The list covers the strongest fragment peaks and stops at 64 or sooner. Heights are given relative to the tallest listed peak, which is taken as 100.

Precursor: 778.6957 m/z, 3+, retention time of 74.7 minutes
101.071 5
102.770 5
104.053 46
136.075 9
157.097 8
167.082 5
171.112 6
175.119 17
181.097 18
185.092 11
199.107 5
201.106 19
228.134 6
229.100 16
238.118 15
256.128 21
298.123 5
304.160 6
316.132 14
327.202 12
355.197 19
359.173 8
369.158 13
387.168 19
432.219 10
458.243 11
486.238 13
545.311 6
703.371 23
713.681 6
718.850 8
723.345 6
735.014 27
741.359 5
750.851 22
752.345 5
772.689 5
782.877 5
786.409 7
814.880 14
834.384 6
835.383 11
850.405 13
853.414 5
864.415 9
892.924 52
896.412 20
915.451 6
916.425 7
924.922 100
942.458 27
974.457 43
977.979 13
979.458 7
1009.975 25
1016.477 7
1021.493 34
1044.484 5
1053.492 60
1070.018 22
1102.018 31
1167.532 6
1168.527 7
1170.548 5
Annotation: no ion series assigned
Assignment: none found

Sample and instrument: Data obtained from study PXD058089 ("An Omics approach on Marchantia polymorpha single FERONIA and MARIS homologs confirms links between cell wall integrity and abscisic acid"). The specimen is from Marchantia polymorpha. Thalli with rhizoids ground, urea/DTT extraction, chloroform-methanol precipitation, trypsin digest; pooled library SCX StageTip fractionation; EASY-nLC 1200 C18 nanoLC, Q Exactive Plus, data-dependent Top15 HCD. Sample conditions: run type: fraction series; material: thallus with rhizoids; pooled conditions: Tak-1, Tak-2, Mpfer-1, Mpmri-1; extract: strong cation exchange fractionation; fraction: SCX fraction 5. Cleaved with trypsin. Instrument = Q Exactive Plus; fragmentation = HCD.